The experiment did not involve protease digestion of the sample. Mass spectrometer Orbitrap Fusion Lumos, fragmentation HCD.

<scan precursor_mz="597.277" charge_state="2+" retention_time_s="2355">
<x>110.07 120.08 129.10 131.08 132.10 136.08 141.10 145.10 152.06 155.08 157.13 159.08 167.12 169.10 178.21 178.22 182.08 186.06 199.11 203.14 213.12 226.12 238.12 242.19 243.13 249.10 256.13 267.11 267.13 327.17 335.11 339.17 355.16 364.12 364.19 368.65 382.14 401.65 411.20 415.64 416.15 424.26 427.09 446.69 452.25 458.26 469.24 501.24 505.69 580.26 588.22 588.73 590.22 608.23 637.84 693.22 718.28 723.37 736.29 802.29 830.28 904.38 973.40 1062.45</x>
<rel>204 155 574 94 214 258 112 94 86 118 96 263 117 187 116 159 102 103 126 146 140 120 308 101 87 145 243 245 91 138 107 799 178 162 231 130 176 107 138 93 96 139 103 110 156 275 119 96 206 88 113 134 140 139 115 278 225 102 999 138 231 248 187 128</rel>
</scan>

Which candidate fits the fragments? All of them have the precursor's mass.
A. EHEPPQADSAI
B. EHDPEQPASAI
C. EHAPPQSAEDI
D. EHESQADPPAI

The answer is B, EHDPEQPASAI.

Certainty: confident
Assignments: 110.07 = immonium H, 132.10 = y(1), 203.14 = y(2), 238.12 = int PAS-H2O, 249.10 = b(2)-H2O, 256.13 = int PAS, 267.11 = b(2), 327.17 = int PASA, 355.16 = int PEQ, 364.12 = b(3)-H2O, 368.65 = b(6) 2+, 382.14 = b(3), 458.26 = y(5), 590.22 = b(5)-H2O, 608.23 = b(5), 718.28 = b(6)-H2O, 736.29 = b(6), 904.38 = b(8), 973.40 = b(9)-H2O, 1062.45 = b(10)